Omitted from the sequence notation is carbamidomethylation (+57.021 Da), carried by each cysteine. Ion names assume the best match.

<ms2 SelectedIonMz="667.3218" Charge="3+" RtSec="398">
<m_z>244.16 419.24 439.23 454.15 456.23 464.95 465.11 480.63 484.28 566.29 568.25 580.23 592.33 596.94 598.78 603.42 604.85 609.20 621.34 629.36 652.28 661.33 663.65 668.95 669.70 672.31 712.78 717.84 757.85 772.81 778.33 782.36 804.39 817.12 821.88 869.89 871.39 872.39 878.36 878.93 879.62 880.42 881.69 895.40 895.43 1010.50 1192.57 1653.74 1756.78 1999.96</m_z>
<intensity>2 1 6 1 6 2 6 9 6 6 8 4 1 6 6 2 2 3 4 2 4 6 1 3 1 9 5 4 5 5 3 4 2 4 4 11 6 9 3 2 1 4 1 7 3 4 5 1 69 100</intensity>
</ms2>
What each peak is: 244.16: y2; 419.24: b4-H2O; 439.23: y8-H2O++; 566.29: b5; 598.78: y11++; 629.36: y6; 661.33: parent-H2O+++; 717.84: y13++; 782.36: y14++; 804.39: b7; 869.89: b16-H2O++; 1010.50: y9; 1756.78: b16; 1999.96: parent
Peptide candidates:
  VISHETHGEDEHAAKDPK: 0.90
Modifications: none
Monoisotopic mass: 1998.9395 Da
Bonds covered: 6 of 17
Protein match: ATP synthase subunit a (atpB, A5FL30)
Residues: 44-61
Organism: Flavobacterium johnsoniae
Observed mass: 1998.944 Da
Residues whose order the peaks leave open: V1-H4, T6-H7, G8-E9, D10-H12, A13-D16, P17-K18

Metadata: The sample analysed here came from Flavobacterium johnsoniae. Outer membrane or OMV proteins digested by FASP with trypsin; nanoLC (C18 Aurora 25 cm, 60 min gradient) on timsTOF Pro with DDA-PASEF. Sample details: medium: CYE medium. Peptides were generated by digestion with trypsin. Spectra were acquired on timsTOF Pro.